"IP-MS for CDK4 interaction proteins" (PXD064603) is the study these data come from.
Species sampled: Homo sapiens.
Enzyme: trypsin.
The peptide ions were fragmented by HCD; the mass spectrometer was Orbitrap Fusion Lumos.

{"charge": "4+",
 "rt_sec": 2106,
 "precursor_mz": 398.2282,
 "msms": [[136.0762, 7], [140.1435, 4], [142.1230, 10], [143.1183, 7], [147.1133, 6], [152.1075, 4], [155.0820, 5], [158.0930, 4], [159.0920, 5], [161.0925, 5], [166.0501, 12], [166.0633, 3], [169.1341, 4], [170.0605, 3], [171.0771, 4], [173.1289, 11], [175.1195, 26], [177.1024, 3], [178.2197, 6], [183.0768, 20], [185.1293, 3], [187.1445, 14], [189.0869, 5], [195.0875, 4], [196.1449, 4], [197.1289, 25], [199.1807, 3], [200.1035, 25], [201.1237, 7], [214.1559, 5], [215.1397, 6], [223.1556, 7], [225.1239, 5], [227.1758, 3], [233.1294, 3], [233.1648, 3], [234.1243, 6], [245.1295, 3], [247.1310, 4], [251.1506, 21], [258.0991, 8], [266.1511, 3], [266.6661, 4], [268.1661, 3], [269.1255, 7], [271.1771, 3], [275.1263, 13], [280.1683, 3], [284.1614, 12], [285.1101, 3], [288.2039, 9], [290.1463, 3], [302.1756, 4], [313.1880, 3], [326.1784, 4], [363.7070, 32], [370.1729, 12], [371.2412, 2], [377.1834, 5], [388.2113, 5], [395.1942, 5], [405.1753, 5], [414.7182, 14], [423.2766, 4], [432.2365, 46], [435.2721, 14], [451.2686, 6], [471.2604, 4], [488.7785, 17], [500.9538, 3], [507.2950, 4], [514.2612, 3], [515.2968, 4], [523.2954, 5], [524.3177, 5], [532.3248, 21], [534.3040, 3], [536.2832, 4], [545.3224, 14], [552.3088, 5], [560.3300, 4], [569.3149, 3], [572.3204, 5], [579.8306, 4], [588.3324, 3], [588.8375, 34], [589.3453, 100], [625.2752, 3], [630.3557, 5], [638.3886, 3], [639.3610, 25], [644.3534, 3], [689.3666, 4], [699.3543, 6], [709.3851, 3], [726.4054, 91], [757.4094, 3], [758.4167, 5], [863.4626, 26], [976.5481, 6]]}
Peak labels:
GP internal: 155.0820
y1-NH3: 158.0930
TS-CO internal: 161.0925
TS-H2O internal: 171.0771
SL-CO internal: 173.1289
y1: 175.1195
b2-NH3: 183.0768
LT-CO internal: 187.1445
TS internal: 189.0869
HG internal: 195.0875
LT-H2O internal: 197.1289
LL-CO internal: 199.1807
b2: 200.1035
SL internal: 201.1237
LT internal: 215.1397
LH-CO internal: 223.1556
LL internal: 227.1758
PF internal: 245.1295
HH-CO internal: 247.1310
LH internal: 251.1506
y4²⁺: 266.6661
y2-NH3: 271.1771
HH internal: 275.1263
y2: 288.2039
b3: 313.1880
y6²⁺: 363.7070
LHH internal: 388.2113
y7²⁺: 432.2365
y3: 435.2721
SLLH internal: 451.2686
y8²⁺: 488.7785
y4-NH3: 515.2968
y4: 532.3248
y9²⁺: 545.3224
b11-H2O²⁺: 569.3149
y5-NH3: 572.3204
y10-H2O²⁺: 579.8306
y10²⁺: 588.8375
y5: 589.3453
y11-H2O²⁺: 630.3557
y11²⁺: 639.3610
y6-NH3: 709.3851
y6: 726.4054
y7: 863.4626
y8: 976.5481
Potential peptides:
#1 AQLTSLLHHGPFLR - 99%
Mods: none
Mass error: -0.1 ppm
Explained intensity: 72%
Bonds covered: 12 of 13
Source protein: Monocarboxylate transporter 13 (SLC16A13, Q7RTY0)
Position in protein: 205-218
Precursor neutral mass: 1588.884 Da
Order not fixed by the main ion series: A1-Q2